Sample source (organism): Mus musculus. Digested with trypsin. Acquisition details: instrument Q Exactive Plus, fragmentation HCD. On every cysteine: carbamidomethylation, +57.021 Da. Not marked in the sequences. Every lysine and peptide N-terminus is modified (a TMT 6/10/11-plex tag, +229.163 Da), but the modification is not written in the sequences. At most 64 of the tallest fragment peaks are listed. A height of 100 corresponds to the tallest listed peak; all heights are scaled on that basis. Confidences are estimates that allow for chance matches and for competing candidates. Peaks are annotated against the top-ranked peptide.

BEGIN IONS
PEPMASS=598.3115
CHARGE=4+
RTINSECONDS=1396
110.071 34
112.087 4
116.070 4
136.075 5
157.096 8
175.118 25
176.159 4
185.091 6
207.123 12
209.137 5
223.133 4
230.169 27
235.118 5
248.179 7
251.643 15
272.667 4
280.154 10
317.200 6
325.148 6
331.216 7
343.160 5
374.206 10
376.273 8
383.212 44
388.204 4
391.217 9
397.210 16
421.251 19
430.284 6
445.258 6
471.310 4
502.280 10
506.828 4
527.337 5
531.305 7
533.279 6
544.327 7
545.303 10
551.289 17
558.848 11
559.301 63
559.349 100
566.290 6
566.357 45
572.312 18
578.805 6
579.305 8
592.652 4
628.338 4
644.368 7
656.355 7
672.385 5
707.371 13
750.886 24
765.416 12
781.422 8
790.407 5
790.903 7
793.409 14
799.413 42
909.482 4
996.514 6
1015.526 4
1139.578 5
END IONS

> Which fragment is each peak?
imm. H = 110.071, imm. R-17 = 112.087, int(VG) = 157.096, y1 = 175.118, int(PS) = 185.091, int(PH-28) = 207.123, whole tag = 230.169, int(PH) = 235.118, b1 = 317.200, int(PSGT) = 343.160, b6-18^2+ = 388.204, b6^2+ = 397.210, y7^2+ = 421.251, b2 = 445.258, b3 = 502.280, a4 = 531.305, y15^3+ = 533.279, b4 = 559.301, y5 = 572.312, y10^2+ = 578.805, y10^2+ 13C = 579.305, y11^2+ = 628.338, b5 = 656.355, y13^2+ = 707.371, y14^2+ = 750.886, a6 = 765.416, y15-18^2+ = 790.407, y15-17^2+ = 790.903, b6 = 793.409, y15^2+ = 799.413, y10-17 = 1139.578

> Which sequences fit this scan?
SQGGPHPSGTVGEEIRPSVNR
Reliability: high, 99%

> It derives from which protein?
GRB2-related adaptor protein 2 (Grap2, O89100), residues 163 to 183.

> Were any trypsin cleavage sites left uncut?
Missed cleavages: none.

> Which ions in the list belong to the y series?
y1, y5, y7, y10, y11, y13, y14 and y15.